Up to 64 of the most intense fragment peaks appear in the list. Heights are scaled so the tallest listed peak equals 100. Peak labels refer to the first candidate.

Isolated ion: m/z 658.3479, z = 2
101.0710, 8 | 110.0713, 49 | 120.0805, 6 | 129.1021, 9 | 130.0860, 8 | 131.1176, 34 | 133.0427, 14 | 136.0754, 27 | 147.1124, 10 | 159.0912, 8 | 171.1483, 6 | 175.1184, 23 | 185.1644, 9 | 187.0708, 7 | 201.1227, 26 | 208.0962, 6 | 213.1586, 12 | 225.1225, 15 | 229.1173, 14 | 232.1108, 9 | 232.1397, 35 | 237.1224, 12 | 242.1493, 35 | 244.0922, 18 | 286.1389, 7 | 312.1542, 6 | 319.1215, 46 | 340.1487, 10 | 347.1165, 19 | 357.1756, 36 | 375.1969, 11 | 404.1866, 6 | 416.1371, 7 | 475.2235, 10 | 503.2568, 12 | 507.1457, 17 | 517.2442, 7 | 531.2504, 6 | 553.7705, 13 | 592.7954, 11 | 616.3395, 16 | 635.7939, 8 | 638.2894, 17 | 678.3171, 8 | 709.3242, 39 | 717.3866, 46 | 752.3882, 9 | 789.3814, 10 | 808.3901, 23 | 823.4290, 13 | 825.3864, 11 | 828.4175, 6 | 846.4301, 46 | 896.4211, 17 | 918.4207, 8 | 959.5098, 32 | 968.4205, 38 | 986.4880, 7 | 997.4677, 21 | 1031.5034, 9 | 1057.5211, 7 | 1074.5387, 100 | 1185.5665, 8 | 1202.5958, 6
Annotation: 175.12 y_1 +R; 375.20 y_3 +AE; 503.26 y_4 +Q; 616.34 y_5 +L; 717.39 y_6 +T; 846.43 y_7 +E; 959.51 y_8 +L; 1074.54 y_9 +D; 1202.60 y_10 +Q; 242.15 b_2 +LQ; 357.18 b_3 +D; 828.42 y_7-H2O; 1057.52 y_9-NH3; 1185.57 y_10-NH3; 592.80 y_10-H2O²⁺; 225.12 b_2-NH3; 340.15 b_3-NH3; 101.07 Imm-Q
Candidate: LQDLETLQAER [99%]
Chemical formula: C55H94N16O21; Precursor mass error: +2.5 ppm; Bonds covered: 9 of 10

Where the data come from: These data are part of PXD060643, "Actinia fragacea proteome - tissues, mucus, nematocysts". Species of origin: Actinia fragacea. Experimental condition: material: nematocysts; extract: SDT buffer protein extract, trypsin digest. The protease used was trypsin. Instrument of acquisition: Q Exactive HF.